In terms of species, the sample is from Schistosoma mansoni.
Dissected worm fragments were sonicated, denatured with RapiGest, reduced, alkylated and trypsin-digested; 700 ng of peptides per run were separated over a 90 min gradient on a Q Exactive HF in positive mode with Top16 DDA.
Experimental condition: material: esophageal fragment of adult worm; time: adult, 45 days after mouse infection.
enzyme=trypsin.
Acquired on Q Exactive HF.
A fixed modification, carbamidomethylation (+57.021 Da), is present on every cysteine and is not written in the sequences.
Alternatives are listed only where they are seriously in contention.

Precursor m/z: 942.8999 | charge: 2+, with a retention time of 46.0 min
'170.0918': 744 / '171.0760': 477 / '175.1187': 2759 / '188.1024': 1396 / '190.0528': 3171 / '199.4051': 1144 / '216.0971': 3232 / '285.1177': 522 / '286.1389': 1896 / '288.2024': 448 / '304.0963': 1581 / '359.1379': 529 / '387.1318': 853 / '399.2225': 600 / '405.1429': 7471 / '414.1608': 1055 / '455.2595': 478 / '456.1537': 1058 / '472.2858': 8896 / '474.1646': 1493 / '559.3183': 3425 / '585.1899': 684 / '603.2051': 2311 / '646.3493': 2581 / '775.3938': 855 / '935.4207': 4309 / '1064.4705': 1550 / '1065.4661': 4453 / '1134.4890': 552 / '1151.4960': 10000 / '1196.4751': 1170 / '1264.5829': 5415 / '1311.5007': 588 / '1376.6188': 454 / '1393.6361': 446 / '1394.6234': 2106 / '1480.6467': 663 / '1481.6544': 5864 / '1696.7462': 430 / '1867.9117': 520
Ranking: {"(ac)-M(ox)NTSELSECESSPSIR": "99%"}
PTMs: acetylation on the N-terminus and oxidation on M1
Calculated mass: 1883.7877 Da
Error: -1.3 ppm
Share of listed intensity explained: 72%
Cleavages seen: 14 of 15
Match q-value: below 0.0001
Precursor neutral mass: 1883.785 Da
Labelled peaks: 175.1187 [y1] | 288.2024 [y2] | 472.2858 [y4] | 559.3183 [y5] | 646.3493 [y6] | 775.3938 [y7] | 935.4207 [y8] | 1064.4705 [y9] | 1151.4960 [y10] | 1264.5829 [y11] | 1393.6361 [y12] | 1480.6467 [y13] | 190.0528 [b1] | 304.0963 [b2] | 405.1429 [b3] | 455.2595 [y4-NH3] | 387.1318 [b3-H2O] | 474.1646 [b4-H2O] | 603.2051 [b5-H2O] | 188.1024 [int NT-CO] | 216.0971 [int NT]